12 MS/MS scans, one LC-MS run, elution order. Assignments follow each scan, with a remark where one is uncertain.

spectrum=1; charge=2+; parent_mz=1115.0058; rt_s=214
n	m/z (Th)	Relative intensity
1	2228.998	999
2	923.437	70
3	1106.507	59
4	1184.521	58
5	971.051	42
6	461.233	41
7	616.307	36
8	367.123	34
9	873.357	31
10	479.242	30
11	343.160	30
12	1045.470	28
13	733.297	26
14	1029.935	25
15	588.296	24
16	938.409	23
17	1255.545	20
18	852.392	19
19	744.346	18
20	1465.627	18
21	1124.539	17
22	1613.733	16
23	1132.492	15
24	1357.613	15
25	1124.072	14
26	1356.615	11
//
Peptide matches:
- VAAAESSQETASSSASSQASASSK (90%)
Precursor neutral mass: 2227.997 Da
Peaks accounted for:
- AAAE internal, 343.160
- y_5-H2O, 461.233
- y_5, 479.242
- b_8, 744.346
- y_9, 852.392
- y_10, 923.437
- y_22++, 1029.935
- b_11, 1045.470
- b_12, 1132.492
- y_13, 1184.521
- y_14, 1255.545
- y_15, 1356.615
- y_15 isotope, 1357.613
- y_17, 1613.733
- precursor, 2228.998

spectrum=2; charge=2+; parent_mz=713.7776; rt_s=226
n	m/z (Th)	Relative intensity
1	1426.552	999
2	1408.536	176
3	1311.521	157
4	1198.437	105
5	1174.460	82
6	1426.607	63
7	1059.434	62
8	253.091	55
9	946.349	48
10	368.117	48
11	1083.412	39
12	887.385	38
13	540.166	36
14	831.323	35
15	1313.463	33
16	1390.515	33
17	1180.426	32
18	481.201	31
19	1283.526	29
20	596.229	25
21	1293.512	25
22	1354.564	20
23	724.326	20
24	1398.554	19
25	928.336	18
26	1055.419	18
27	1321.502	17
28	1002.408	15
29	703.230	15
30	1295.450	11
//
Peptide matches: none found
Precursor neutral mass: 1425.541 Da

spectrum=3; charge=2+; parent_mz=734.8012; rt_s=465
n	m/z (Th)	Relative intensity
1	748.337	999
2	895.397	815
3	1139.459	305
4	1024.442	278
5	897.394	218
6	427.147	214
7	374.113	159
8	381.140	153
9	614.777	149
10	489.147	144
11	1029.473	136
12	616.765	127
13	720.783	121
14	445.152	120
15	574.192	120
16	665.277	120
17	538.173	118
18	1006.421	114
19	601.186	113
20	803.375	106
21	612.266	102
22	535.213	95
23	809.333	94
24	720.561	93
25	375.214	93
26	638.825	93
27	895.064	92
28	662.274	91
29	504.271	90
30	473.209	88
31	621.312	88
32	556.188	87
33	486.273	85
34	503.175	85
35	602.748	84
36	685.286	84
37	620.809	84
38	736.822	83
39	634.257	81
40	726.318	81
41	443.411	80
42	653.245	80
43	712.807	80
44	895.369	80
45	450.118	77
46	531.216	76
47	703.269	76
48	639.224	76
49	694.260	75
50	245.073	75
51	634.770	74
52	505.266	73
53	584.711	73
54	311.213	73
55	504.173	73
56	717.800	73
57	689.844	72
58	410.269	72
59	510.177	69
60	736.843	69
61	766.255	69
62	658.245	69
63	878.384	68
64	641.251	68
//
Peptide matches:
- EAEDEFDEEDIK (99%)
Precursor neutral mass: 1467.588 Da
Peaks accounted for:
- b_4-H2O, 427.147
- b_4, 445.152
- DEED internal, 489.147
- y_4, 504.271
- b_5-H2O, 556.188
- b_5, 574.192
- y_10++, 634.770
- b_6-H2O, 703.269
- y_6, 748.337
- y_7-NH3, 878.384
- y_7, 895.397
- y_8-H2O, 1006.421
- y_8, 1024.442
- y_9, 1139.459

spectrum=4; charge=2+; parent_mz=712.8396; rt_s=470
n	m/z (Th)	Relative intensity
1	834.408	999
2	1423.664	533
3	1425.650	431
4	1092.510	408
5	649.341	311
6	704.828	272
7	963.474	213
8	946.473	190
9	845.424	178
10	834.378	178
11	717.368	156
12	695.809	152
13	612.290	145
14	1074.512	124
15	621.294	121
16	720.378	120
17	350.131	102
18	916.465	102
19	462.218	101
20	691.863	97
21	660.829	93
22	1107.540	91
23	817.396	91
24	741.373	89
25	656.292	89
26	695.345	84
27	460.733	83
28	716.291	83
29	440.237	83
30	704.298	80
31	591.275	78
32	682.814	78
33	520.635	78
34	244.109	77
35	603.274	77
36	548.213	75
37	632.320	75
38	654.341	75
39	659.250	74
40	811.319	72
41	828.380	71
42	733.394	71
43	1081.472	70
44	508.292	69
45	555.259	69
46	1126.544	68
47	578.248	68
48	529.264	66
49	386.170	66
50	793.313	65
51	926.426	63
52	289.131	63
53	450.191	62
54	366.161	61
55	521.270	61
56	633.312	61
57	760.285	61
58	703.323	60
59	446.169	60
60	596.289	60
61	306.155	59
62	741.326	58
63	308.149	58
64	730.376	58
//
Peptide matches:
- EGYQLGQQTLC[Carbamidomethyl]K (90%)
Precursor neutral mass: 1423.665 Da
Peaks accounted for:
- y_2-H2O, 289.131
- b_3, 350.131
- y_4, 521.270
- y_9-H2O++, 529.264
- b_5, 591.275
- y_5, 649.341
- y_7-NH3, 817.396
- y_7, 834.408

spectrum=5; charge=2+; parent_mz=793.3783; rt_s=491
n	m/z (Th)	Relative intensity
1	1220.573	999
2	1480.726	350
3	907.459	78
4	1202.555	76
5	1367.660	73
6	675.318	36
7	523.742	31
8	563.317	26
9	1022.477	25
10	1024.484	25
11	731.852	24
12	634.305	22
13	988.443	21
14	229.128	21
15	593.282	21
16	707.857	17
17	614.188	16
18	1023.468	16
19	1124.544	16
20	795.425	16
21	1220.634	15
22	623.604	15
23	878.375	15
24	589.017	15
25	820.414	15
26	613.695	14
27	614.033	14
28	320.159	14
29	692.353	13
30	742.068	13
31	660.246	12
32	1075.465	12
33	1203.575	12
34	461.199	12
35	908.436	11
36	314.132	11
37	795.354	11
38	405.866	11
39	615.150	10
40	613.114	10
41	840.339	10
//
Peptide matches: unassigned
Precursor neutral mass: 1584.742 Da

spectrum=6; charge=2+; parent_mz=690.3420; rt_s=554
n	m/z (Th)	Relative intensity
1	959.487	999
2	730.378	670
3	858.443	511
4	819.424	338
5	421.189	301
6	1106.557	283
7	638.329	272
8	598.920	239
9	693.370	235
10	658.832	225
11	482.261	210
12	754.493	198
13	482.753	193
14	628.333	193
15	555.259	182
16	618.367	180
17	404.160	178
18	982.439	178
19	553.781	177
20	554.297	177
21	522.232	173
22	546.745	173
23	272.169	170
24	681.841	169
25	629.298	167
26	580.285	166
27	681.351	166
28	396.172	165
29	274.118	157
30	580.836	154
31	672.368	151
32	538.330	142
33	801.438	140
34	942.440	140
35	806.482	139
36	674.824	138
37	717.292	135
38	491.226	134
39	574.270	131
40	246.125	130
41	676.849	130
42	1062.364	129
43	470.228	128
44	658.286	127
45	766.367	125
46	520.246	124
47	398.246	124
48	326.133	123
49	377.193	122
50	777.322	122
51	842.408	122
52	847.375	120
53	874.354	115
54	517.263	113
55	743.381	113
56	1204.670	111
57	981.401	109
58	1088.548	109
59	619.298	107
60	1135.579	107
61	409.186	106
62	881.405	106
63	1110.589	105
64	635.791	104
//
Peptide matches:
- C[Carbamidomethyl]IFTQNVQDVR (99%)
Precursor neutral mass: 1378.669 Da
Peaks accounted for:
- a_2, 246.125
- b_2, 274.118
- b_3, 421.189
- FTQN internal, 491.226
- y_4, 517.263
- b_4, 522.232
- y_9++, 553.781
- y_6, 730.378
- y_7, 858.443
- y_8, 959.487
- y_9-H2O, 1088.548
- y_9, 1106.557

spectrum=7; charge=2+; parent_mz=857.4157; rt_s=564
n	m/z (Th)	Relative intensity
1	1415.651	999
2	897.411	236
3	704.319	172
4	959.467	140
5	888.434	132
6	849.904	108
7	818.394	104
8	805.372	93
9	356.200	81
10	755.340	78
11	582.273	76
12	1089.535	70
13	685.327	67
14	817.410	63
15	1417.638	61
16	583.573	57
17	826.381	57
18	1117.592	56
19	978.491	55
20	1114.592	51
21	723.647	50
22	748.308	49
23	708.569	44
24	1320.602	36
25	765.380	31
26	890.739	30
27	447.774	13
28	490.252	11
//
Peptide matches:
- ANLPC[Carbamidomethyl]AGAAALPTDSER (90%)
Precursor neutral mass: 1712.817 Da
Peaks accounted for:
- y_6, 704.319
- b_8, 755.340
- y_7, 817.410
- b_9, 826.381
- y_8, 888.434
- b_10, 897.411
- y_9, 959.467
- b_12-H2O, 1089.535
- y_14, 1415.651

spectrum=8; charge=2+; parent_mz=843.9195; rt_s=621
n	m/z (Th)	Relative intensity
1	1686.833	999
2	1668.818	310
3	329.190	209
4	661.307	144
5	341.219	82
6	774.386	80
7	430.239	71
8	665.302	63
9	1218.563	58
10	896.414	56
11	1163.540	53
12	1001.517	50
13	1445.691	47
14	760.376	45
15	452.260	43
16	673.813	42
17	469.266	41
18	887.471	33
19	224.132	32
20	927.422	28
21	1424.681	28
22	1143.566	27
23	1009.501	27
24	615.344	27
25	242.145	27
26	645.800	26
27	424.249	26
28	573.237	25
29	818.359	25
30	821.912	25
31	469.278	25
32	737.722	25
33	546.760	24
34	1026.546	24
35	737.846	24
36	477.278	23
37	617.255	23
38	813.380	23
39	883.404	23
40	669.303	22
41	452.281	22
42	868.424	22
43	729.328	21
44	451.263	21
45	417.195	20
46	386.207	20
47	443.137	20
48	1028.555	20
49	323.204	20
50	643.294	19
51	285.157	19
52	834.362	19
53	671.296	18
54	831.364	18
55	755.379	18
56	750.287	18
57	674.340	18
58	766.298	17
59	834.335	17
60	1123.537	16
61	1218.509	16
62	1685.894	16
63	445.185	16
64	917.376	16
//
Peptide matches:
- QIVQGC[Carbamidomethyl]NILC[Carbamidomethyl]ATPGR (99%)
Precursor neutral mass: 1685.824 Da
Peaks accounted for:
- VQG internal, 285.157
- b_3-H2O, 323.204
- y_3, 329.190
- b_3, 341.219
- y_4, 430.239
- VQGC[Carbamidomethyl] internal, 445.185
- b_4-H2O, 451.263
- b_4, 469.278
- y_6-H2O, 643.294
- y_6, 661.307
- y_12-NH3++, 665.302
- b_6-NH3, 669.303
- y_12++, 673.813
- y_7, 774.386
- y_8, 887.471
- b_8-NH3, 896.414
- y_9, 1001.517
- b_9-NH3, 1009.501
- b_9, 1026.546
- y_11, 1218.563
- y_13, 1445.691
- precursor, 1686.833

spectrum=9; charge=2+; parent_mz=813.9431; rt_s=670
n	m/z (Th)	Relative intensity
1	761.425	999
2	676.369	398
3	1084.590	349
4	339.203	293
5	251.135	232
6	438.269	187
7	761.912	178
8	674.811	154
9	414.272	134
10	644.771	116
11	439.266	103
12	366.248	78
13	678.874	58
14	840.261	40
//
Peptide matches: no reliable match
Precursor neutral mass: 1625.872 Da

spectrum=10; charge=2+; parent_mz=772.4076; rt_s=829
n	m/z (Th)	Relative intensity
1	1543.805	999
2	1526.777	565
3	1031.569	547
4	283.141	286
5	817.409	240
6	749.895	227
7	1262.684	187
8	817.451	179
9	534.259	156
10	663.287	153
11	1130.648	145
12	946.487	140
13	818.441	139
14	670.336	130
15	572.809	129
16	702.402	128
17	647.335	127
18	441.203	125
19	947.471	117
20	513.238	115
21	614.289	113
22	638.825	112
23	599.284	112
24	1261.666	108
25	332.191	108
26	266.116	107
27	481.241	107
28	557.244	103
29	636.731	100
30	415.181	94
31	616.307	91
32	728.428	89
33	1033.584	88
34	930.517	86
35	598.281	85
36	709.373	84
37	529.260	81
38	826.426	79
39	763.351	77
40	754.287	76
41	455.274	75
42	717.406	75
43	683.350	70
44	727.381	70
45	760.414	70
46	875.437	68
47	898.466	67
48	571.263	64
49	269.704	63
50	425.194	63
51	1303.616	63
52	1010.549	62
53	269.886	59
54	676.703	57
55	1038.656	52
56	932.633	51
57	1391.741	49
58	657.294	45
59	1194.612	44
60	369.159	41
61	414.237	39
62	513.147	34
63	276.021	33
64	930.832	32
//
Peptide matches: none found
Precursor neutral mass: 1542.801 Da

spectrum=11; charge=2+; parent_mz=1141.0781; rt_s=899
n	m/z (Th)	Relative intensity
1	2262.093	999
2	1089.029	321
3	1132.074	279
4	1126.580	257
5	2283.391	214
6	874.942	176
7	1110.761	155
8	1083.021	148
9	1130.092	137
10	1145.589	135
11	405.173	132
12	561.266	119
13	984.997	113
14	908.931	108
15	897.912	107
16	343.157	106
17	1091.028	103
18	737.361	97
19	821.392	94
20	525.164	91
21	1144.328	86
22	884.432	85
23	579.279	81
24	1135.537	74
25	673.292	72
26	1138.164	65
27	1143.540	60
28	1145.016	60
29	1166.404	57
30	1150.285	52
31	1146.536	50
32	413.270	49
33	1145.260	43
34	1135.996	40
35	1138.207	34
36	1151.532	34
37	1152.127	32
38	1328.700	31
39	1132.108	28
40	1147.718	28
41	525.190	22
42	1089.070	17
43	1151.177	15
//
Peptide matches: no peptide assigned
Precursor neutral mass: 2280.142 Da

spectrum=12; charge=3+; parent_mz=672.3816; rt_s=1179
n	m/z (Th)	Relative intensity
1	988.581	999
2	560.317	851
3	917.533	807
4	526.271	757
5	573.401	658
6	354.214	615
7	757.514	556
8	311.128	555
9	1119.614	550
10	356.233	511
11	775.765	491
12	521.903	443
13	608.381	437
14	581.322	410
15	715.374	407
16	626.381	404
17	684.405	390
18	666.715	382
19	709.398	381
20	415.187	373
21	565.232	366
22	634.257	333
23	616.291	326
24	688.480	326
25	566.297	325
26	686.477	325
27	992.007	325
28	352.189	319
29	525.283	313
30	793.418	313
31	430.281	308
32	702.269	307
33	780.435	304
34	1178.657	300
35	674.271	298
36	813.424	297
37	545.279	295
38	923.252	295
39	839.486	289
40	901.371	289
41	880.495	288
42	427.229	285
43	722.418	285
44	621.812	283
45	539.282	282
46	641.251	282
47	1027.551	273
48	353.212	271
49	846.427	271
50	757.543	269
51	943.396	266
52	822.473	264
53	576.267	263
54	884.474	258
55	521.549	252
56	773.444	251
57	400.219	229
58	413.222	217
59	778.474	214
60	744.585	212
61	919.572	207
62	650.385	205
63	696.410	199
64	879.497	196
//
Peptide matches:
- ITVVGVGNVGMAC[Carbamidomethyl]AISILLK (90%)
Precursor neutral mass: 2014.123 Da
Peaks accounted for:
- y_10++, 560.317
- y_5, 573.401
- b_7-H2O, 608.381
- b_7, 626.381
- precursor-NH3+++, 666.715
- y_6, 686.477
- y_14-NH3++, 715.374
- b_8-H2O, 722.418
- y_7, 757.514
- y_16-NH3++, 793.418
- b_9-NH3, 822.473
- b_9, 839.486
- b_10-NH3, 879.497
- y_8, 917.533
- y_9, 988.581
- b_11, 1027.551
- y_10, 1119.614

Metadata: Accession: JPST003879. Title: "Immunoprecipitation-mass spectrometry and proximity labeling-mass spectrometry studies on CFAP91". The sample under study is from Mus musculus. Recorded for this sample: method: nanoLC-MS/MS, timsTOF Pro. Protease for the digest: trypsin.